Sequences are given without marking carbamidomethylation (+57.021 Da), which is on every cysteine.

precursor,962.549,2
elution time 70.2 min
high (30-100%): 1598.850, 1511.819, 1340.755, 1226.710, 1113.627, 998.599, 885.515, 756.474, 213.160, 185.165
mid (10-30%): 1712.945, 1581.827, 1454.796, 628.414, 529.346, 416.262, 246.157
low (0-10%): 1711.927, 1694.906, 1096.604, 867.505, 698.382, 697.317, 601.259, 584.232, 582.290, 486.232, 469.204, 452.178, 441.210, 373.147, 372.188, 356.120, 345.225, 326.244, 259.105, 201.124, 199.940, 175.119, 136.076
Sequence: VILSGNNLDLEQVIAVAR
Posterior probability: 99%
Formula: C84H146N24O27 | Share of listed intensity explained: 92% | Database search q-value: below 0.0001 | Protein: Histidine ammonia-lyase (hutH, A0AAE6M7T2) | Measured neutral mass: 1923.083 Da
Peak assignments:
1113.627  y10
998.599  y9
1598.850  y15
1511.819  y14
1226.710  y11
885.515  y8
213.160  b2
185.165  a2
1340.755  y12
756.474  y7
416.262  y4
529.346  y5
1454.796  y13
246.157  y2
1581.827  y15-NH3
628.414  y6
1711.927  y16
345.225  y3
175.119  y1
1096.604  y10-NH3
201.124  int. LS
326.244  b3
259.105  int. SGN
1694.906  y16-NH3
372.188  int. LSGN
373.147  int. SGNN
698.382  b7
867.505  y8-H2O

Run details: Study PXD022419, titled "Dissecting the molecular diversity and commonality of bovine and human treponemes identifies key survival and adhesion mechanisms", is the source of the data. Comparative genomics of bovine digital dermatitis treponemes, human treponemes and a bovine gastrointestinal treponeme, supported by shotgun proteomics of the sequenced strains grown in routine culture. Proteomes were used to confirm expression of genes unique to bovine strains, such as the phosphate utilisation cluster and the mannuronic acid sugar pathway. Sample details: organism: Treponema phagedenis; material: cell pellet. enzyme=trypsin. What were the spectra measured on? Q Exactive.